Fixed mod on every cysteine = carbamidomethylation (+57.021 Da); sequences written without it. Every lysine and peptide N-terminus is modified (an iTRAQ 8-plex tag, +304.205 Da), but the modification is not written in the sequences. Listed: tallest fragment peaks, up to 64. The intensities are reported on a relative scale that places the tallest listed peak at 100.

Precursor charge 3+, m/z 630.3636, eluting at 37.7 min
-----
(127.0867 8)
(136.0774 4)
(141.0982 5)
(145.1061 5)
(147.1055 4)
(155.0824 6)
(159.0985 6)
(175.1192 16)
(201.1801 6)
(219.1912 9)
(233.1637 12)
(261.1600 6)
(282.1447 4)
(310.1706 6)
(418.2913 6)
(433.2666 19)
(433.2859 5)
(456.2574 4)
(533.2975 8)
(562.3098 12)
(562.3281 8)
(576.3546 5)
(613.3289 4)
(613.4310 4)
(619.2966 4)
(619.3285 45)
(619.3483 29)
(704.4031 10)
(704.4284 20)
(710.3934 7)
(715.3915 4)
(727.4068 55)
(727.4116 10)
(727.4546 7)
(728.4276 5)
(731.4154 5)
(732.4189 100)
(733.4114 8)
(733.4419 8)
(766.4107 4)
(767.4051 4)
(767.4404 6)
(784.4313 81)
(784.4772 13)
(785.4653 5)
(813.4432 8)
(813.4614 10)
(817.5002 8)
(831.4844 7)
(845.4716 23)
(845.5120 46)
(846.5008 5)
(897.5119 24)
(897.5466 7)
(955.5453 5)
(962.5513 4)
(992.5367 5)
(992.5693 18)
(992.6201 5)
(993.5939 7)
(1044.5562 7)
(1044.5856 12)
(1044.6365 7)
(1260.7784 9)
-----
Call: QEGIIFIGPPSSAIR (99%)
Theoretical neutral mass: 1888.0725 Da
Measured neutral mass: 1888.069 Da
Annotation:
internal GP-CO	127.0867
internal GP	155.0824
y1	175.1192
internal IF-CO	233.1637
internal IF	261.1600
internal PPS	282.1447
b1	433.2666
y5	533.2975
b2	562.3098
y6-NH3	613.3289
b3	619.3285
a4	704.4284
y7-NH3	710.3934
b4-NH3	715.3915
y7	727.4116
b4	732.4189
y8-H2O	766.4107
y8-NH3	767.4051
y8	784.4313
b5	845.5120
y9	897.5119
b6	992.5693
y10	1044.5856

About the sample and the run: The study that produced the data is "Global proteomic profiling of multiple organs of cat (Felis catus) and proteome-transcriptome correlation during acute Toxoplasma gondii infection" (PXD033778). Organism of origin: Felis catus. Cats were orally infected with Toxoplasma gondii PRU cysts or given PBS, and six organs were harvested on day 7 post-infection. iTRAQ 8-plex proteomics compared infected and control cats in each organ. The sample: time: 7 days post-infection. Proteins were proteolysed with trypsin. Acquisition was done on TripleTOF 5600.